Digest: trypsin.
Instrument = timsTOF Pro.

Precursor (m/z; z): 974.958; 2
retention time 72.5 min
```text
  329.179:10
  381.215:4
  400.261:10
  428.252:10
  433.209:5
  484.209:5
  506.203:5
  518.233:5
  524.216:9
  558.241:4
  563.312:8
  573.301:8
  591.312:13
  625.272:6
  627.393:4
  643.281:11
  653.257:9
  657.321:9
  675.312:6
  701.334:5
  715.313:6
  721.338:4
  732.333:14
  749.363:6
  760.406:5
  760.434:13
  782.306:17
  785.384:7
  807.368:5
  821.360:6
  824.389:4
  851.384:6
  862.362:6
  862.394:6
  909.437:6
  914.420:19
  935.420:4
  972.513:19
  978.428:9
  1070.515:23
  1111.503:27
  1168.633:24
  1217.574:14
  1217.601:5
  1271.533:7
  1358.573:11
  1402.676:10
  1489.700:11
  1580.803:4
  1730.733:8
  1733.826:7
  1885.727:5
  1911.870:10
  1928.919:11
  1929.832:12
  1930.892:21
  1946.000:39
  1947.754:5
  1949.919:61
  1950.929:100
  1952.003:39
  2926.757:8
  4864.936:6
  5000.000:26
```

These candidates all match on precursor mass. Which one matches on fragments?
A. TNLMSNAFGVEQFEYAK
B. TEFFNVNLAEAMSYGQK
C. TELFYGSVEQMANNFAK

Option: A; peptide: TNLMSNAFGVEQFEYAK.

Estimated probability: 99%
Annotation: b3 (329.179) | y3 (381.215) | b6-H2O (643.281) | y5 (657.321) | b7-NH3 (715.313) | b7 (732.333) | y6 (785.384) | b8-NH3 (862.362) | y7 (914.420) | y9 (1070.515) | y10 (1217.574) | y12 (1402.676) | y13 (1489.700) | y15 (1733.826)